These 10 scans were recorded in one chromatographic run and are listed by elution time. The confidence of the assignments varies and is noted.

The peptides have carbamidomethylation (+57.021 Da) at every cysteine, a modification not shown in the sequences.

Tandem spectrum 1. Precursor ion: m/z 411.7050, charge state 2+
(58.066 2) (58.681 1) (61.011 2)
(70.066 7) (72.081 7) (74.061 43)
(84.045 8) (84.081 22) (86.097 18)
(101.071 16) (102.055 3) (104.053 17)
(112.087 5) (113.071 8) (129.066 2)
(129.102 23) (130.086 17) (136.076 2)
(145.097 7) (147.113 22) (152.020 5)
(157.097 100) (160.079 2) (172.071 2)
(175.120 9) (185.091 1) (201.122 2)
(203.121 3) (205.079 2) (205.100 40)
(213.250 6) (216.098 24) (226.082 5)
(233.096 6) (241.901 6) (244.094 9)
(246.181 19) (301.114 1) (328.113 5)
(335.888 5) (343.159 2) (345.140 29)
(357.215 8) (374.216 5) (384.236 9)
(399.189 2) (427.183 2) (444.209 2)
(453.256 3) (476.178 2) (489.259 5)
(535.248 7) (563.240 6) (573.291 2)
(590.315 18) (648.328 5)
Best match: TMTNEVK 0.50
Precursor neutral mass: 821.395 Da
Fragment ions: 147.113 y1 +K, 246.181 y2 +V, 489.259 y4 +NE, 590.315 y5 +T, 233.096 b2 +TM, 129.102 y1-H2O, 130.086 y1-NH3, 357.215 y3-H2O, 573.291 y5-NH3, 74.061 a1, 205.100 a2, 343.159 internal NEV, 345.140 internal TNE, 444.209 internal TNEV, 476.178 internal MTNE, 72.081 imm. V, 84.045 imm. E-H2O, 84.081 imm. K-NH3, 102.055 imm. E, 104.053 imm. M

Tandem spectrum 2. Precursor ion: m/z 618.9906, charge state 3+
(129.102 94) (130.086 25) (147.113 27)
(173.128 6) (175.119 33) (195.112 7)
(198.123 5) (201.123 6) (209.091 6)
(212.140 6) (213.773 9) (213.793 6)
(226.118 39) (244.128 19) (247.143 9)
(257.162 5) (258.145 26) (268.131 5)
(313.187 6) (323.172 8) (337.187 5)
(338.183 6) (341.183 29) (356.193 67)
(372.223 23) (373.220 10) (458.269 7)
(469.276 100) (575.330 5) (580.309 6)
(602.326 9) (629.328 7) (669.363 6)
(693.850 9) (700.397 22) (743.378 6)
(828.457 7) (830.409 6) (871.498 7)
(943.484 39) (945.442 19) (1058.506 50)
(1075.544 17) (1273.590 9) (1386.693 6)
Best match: unknown
Precursor neutral mass: 1853.950 Da

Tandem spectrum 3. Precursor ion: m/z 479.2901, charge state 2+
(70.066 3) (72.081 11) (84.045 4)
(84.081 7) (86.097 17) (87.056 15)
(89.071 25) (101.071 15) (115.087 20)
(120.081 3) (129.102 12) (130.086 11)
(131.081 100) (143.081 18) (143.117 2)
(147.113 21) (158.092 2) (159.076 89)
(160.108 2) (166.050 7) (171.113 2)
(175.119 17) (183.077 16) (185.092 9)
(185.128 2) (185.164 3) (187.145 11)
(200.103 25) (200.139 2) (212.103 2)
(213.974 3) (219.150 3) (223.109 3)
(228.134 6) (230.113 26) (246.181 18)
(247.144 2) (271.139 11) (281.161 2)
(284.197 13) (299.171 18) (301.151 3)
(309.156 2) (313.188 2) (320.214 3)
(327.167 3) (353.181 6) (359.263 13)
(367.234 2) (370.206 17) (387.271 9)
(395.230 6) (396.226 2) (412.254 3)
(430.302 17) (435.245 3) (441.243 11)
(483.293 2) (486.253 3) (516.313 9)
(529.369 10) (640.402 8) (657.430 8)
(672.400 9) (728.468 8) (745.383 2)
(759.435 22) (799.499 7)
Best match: KGDQVAVLK 0.80
Precursor neutral mass: 956.566 Da
Fragment ions: 147.113 y1 +K, 359.263 y3 +VL, 430.302 y4 +A, 529.369 y5 +V, 657.430 y6 +Q, 301.151 b3 +KGD, 129.102 y1-H2O, 130.086 y1-NH3, 640.402 y6-NH3, 72.081 imm. V, 84.045 imm. Q-NH3, 84.081 imm. K-NH3, 86.097 imm. L/I, 101.071 imm. Q

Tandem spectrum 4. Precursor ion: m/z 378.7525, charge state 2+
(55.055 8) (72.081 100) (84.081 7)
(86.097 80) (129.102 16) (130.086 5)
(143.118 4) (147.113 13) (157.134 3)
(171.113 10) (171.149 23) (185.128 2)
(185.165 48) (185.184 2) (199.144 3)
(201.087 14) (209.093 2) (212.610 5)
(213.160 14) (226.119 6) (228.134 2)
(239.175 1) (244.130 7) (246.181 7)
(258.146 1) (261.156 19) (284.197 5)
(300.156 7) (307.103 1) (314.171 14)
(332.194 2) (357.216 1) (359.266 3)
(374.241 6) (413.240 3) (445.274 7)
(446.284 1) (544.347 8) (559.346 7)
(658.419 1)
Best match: VIVAINK 0.90
Mods: none; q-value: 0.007; Precursor neutral mass: 755.490 Da; Order not shown by the fragments: V1-I2
Fragment ions: 147.113 y1 +K, 261.156 y2 +N, 374.241 y3 +I, 445.274 y4 +A, 544.347 y5 +V, 213.160 b2 +VI, 129.102 y1-H2O, 130.086 y1-NH3, 244.130 y2-NH3, 357.216 y3-NH3, 185.165 a2, 143.118 internal VA-CO, 157.134 internal AI-CO, 171.113 internal VA, 185.128 internal AI, 228.134 internal IN, 284.197 internal IVA, 72.081 imm. V, 84.081 imm. K-NH3, 86.097 imm. L/I

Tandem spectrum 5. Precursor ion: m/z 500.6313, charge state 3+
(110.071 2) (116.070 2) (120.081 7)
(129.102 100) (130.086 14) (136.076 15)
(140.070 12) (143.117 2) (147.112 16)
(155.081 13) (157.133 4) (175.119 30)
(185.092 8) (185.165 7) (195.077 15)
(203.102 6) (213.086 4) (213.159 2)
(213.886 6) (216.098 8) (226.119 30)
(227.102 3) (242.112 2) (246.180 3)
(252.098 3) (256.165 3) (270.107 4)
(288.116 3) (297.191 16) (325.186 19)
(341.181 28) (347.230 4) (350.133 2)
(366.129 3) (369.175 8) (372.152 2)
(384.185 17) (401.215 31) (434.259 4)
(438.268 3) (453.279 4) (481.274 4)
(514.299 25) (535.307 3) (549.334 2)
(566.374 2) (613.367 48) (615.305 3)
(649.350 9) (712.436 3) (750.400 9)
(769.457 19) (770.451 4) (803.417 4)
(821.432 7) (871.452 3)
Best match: IKPGAVLATNTSSLK 0.90
Mods: none; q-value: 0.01; Precursor neutral mass: 1498.872 Da; Order not shown by the fragments: I1-L7, S13-L14
Fragment ions: 147.112 y1 +K, 347.230 y3 +SL, 434.259 y4 +S, 535.307 y5 +T, 649.350 y6 +N, 750.400 y7 +T, 821.432 y8 +A, 129.102 y1-H2O, 130.086 y1-NH3, 803.417 y8-H2O, 549.334 b6-NH3

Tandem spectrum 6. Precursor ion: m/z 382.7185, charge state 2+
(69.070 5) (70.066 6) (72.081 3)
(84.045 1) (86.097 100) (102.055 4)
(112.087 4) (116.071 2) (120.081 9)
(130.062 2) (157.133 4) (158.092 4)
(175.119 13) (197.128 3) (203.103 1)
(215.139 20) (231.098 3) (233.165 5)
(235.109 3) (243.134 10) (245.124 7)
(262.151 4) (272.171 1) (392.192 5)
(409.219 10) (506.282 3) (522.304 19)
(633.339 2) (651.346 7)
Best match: no reliable match
Precursor neutral mass: 763.422 Da

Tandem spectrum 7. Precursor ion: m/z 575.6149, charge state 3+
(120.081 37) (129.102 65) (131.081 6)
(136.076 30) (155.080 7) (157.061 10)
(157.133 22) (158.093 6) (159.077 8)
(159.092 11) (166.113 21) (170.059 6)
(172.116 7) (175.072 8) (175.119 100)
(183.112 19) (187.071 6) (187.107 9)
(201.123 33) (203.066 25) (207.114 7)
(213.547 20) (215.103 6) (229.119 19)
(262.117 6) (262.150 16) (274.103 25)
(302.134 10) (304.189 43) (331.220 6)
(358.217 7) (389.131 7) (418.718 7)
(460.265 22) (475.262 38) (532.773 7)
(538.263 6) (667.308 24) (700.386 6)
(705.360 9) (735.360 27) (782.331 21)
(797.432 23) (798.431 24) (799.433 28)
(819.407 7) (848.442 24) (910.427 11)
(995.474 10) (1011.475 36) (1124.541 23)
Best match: LDSADVLTKDEFESR 0.99
Mods: none; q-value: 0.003; Precursor neutral mass: 1723.823 Da; Order not shown by the fragments: L1-D2, S3-L7, F12-E13
Fragment ions: 175.119 y1 +R, 262.150 y2 +S, 538.263 y4 +FE, 667.308 y5 +E, 782.331 y6 +D, 910.427 y7 +K, 1011.475 y8 +T, 229.119 b2 +LD, 158.093 y1-NH3, 201.123 a2, 274.103 internal DSA, 389.131 internal DSAD, 120.081 imm. F

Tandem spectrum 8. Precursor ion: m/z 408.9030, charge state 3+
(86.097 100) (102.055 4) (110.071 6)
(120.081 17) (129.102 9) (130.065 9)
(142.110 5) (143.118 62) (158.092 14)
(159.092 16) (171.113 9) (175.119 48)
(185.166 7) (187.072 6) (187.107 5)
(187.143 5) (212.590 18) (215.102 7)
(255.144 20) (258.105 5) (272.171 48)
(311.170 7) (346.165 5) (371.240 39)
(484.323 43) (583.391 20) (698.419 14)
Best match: no reliable match
Precursor neutral mass: 1223.687 Da

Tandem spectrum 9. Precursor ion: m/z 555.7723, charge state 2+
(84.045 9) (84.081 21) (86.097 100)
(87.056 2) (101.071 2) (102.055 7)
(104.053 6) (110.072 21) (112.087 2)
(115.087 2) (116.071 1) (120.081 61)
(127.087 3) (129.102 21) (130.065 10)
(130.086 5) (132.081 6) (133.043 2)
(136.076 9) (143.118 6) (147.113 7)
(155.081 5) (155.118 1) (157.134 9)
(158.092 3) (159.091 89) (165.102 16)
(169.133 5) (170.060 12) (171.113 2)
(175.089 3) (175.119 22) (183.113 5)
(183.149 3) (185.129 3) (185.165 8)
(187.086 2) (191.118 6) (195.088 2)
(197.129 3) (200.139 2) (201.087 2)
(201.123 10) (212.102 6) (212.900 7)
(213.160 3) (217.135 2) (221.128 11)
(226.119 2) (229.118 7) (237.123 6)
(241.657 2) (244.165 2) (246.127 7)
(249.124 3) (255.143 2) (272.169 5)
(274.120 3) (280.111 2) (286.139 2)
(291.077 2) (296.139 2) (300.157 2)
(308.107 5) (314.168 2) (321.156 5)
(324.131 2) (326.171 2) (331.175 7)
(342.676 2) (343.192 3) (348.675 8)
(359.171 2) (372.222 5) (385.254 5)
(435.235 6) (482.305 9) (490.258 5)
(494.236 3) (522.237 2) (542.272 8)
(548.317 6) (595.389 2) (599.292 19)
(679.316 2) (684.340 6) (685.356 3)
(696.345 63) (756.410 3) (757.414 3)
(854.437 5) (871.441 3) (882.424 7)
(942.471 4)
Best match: IDWPGGFYR 0.80
Precursor neutral mass: 1109.530 Da
Fragment ions: 175.119 y1 +R, 542.272 y4 +GFY, 599.292 y5 +G, 696.345 y6 +P, 348.675 y6^2, 882.424 y7 +W, 229.118 b2 +ID, 158.092 y1-NH3, 321.156 y2-NH3, 679.316 y6-NH3, 494.236 b4-H2O, 201.123 a2, 127.087 internal PG-CO, 155.081 internal PG, 212.102 internal PGG, 359.171 internal PGGF, 522.237 internal PGGFY, 86.097 imm. L/I, 112.087 imm. R-NH3, 120.081 imm. F, 136.076 imm. Y, 159.091 imm. W

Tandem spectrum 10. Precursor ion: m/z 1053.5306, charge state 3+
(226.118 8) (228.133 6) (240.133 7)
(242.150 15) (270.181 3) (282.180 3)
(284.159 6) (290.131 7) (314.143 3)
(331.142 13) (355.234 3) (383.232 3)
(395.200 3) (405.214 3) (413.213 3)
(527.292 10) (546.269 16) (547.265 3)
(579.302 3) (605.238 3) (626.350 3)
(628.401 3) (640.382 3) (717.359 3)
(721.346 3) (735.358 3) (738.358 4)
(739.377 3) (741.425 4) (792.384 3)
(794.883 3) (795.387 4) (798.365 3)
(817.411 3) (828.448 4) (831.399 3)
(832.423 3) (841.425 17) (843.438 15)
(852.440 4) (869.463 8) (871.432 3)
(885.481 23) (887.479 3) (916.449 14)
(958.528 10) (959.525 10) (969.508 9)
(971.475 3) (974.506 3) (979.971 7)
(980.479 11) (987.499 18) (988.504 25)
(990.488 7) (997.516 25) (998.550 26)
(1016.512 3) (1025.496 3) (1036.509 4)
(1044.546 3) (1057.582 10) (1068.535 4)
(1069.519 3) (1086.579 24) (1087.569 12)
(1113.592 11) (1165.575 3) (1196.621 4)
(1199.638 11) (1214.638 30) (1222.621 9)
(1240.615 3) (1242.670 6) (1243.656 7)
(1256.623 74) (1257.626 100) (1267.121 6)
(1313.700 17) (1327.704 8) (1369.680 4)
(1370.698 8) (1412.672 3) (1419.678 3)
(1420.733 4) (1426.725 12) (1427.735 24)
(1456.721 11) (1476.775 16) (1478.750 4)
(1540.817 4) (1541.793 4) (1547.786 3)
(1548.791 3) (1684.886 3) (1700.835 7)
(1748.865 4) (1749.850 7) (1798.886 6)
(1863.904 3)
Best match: no reliable match
Precursor neutral mass: 3157.570 Da

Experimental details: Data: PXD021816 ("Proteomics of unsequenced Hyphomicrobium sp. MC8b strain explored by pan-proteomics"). Species: Hyphomicrobium sp. MC8b. Differential label-free shotgun proteomics of the unsequenced dichloromethane-degrading bacterium Hyphomicrobium sp. MC8b grown with dichloromethane or methanol as sole carbon source (five biological replicates each in the study), searched against a pan-proteome database of 13 Hyphomicrobium genomes. The aim was to identify proteins needed for dichloromethane degradation, notably the DcmA dehalogenase. Cell pellets lysed in LDS buffer with bead beating; short SDS-PAGE, single gel band in-gel trypsin digestion; nanoLC C18 90-min gradient on Q Exactive HF, Top20 data-dependent HCD, label-free quantification. The sample: strain: MC8b; material: cells; medium: mineral minimal medium; time: exponential phase; genome: PRJEB40967. Peptides were generated by digestion with trypsin. For these measurements the instrument was Q Exactive HF.